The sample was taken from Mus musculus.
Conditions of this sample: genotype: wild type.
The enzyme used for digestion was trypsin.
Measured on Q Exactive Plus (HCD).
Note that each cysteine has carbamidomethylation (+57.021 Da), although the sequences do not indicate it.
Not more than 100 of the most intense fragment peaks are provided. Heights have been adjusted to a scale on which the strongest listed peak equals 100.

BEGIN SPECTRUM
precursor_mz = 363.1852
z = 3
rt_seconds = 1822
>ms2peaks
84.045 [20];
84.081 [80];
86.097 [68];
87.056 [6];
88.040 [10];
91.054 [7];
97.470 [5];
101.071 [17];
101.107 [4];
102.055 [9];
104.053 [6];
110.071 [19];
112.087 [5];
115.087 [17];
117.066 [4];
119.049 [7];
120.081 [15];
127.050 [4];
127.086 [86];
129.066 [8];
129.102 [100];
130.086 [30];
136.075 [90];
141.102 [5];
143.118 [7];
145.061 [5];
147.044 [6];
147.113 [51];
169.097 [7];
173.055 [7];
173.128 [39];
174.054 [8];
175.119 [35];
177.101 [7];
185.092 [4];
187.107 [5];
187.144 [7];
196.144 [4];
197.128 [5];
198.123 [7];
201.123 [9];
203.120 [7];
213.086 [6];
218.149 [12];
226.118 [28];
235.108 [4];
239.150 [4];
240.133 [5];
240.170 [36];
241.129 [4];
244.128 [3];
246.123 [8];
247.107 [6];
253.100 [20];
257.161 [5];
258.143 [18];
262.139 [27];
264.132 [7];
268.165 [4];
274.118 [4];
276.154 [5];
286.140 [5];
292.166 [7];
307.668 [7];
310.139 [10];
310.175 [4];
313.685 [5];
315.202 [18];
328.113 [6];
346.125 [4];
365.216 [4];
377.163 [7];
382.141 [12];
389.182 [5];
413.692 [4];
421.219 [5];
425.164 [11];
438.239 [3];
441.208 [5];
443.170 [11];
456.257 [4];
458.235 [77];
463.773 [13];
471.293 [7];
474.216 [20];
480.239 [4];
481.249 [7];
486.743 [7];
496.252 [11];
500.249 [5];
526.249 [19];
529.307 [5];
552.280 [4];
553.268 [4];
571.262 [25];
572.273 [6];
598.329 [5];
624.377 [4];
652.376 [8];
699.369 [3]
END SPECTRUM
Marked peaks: Q-NH3 immonium 84.045, K-NH3 immonium 84.081, D immonium 88.040, Q immonium 101.071, K immonium 101.107, y1-H2O 129.102, y1-NH3 130.086, Y immonium 136.075, y1 147.113, a2 198.123, b2 226.118, y2-H2O 244.128, y2 262.139, y5++ 286.140, b5++ 307.668, internal PPD 310.139, internal PDD 328.113, y3 377.163, b3 389.182, internal PPDD 425.164, y4 474.216, y8-H2O++ 486.743, b4-NH3 500.249, y5-H2O 553.268, y5 571.262, y6 699.369
Possible sequences:
* PQYKPPDDK: near certain, 99%
Mods: none
Calculated mass: 1086.5346 Da
Bonds covered: 7 of 8
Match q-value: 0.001
From protein: Microtubule-associated protein 6 (Map6, Q7TSJ2)
Taxon: Mus musculus